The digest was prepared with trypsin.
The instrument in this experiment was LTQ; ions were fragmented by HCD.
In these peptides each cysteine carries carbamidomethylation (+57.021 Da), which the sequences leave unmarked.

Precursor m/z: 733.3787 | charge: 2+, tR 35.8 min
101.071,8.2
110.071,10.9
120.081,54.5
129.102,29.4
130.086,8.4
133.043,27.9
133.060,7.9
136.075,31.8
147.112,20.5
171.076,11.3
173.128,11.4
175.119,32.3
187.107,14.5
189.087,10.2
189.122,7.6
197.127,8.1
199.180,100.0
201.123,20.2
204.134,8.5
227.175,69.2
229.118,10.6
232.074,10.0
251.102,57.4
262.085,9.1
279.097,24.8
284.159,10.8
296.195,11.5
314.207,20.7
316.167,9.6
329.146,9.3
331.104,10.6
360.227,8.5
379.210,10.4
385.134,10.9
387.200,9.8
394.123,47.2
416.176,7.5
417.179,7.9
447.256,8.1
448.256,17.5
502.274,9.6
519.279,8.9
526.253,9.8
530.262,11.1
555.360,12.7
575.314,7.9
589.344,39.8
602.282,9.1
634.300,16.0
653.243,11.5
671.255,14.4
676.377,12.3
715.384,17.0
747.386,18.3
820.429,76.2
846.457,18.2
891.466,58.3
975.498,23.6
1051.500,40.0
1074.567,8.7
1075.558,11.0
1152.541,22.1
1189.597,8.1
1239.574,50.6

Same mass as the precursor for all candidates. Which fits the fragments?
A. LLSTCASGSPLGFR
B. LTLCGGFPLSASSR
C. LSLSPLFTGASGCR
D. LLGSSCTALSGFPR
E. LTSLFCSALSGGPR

Choose A, LLSTCASGSPLGFR. Matches (b and y ions) = 12 for A, 1 for B, 5 for C, 4 for D and 3 for E.

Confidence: near certain, 99%
Explained peaks: 175.12 (y1), 379.21 (y3), 589.34 (y5), 676.38 (y6), 820.43 (y8), 891.47 (y9), 1051.50 (y10), 526.25 (y10^2+), 1152.54 (y11), 1239.57 (y12), 227.18 (b2), 314.21 (b3), 715.38 (y7-H2O), 296.20 (b3-H2O), 199.18 (a2), 171.08 (internal ST-H2O), 173.13 (internal LS-CO), 189.09 (internal ST), 201.12 (internal LS), 232.07 (internal CA), 262.09 (internal TC), 329.15 (internal SGSP), 120.08 (imm. F), 133.04 (imm. C(cam))